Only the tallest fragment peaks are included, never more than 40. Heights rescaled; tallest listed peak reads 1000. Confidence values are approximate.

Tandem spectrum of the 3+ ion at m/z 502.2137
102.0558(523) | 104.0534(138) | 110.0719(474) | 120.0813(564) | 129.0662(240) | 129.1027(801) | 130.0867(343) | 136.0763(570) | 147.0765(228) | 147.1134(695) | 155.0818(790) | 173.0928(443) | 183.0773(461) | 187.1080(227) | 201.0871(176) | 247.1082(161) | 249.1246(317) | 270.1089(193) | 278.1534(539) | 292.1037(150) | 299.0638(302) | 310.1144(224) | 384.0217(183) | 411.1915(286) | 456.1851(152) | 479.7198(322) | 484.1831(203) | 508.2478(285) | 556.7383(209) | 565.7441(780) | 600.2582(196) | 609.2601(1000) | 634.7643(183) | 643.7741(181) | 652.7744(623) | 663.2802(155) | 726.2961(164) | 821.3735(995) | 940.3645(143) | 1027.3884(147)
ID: EASSGDHPTDTEMK (99%)
Modifications: none
Theoretical neutral mass: 1503.6148 Da
Precursor error: +3.0 ppm
Backbone bonds with an ion: 8 of 13
Source protein: Peptidyl-prolyl cis-trans isomerase FKBP4 (FKBP4, Q02790)
Neutral mass: 1503.619 Da
Residues whose order the peaks leave open: E1-A2, G5-D6, P8-D10, T11-E12
Fragment assignments: {"a1": 102.0558, "immonium M": 104.0534, "immonium H": 110.0719, "y1-H2O": 129.1027, "y1-NH3": 130.0867, "y1": 147.1134, "a2": 173.0928, "b2-H2O": 183.0773, "b2": 201.0871, "b3-H2O": 270.1089, "y2": 278.1534, "int GDH": 310.1144, "y7(2+)": 411.1915, "y8(2+)": 479.7198, "y4": 508.2478, "y10-H2O(2+)": 556.7383, "y10(2+)": 565.7441, "y11-H2O(2+)": 600.2582, "y11(2+)": 609.2601, "y12-H2O(2+)": 643.7741, "y12(2+)": 652.7744, "y7": 821.3735}

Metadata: The sample material stems from Homo sapiens. Experimental condition: material: colorectal tissue, microdissected cells (FFPE); clinical group: adenoma. Fragmentation technique: HCD.